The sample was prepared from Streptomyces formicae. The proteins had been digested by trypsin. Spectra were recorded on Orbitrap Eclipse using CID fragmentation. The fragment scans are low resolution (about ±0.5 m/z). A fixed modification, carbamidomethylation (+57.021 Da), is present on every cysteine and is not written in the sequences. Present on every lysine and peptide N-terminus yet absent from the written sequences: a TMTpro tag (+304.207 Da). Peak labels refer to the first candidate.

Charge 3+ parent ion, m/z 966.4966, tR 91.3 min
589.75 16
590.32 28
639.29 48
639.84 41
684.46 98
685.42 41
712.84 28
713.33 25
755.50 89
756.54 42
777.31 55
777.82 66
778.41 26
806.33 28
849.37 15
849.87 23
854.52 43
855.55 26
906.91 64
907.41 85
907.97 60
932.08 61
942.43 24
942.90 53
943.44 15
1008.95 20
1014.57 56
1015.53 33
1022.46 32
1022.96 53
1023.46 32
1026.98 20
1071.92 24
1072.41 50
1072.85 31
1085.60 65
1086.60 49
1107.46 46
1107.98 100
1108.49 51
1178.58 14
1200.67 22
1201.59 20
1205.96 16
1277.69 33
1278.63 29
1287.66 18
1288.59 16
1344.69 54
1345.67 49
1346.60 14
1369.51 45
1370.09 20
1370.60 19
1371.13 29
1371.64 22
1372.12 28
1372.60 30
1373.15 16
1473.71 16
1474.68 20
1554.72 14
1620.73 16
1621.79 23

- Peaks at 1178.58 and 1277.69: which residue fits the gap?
  The observed gap, 99.11, agrees with the residue mass of valine (V), 99.07.

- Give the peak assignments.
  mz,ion
1107.98,b17 2+
684.46,y6
755.50,y7
907.41,b13 2+
1085.60,y10
1014.57,y9
777.31,b10 2+
1344.69,y13
1022.96,b15 2+
942.90,b14 2+
1072.41,b16 2+
1345.67,y13 iso1
1086.60,y10 iso1
639.29,b8 2+
854.52,y8
756.54,y7 iso1
685.42,y6 iso1
1015.53,y9 iso1
1277.69,b8
1278.63,b8 iso1
806.33,b11 2+
712.84,b9 2+
855.55,y8 iso1
849.87,b12 2+
1200.67,y11
1201.59,y11 iso1
1287.66,y12
589.75,b7 2+
1473.71,y14
1288.59,y12 iso1
1620.73,y15
1205.96,b19 2+
1178.58,b7

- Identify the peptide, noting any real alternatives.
  TREEWTAVFEGSDACVAPVLSLR
Conf.: high

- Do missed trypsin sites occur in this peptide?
  Missed cleavage count: 1; located after R2.

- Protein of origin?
  Alpha-methylacyl-CoA racemase (KY5_7094, A0A291QKL4), residues 292 to 314.

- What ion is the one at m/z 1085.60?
  The m/z 1085.60 peak is y10, meaning the last 10 residues (ACVAPVLSLR), charge 1+.

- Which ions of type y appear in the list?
  y6, y7, y8, y9, y10, y11, y12, y13, y14 and y15.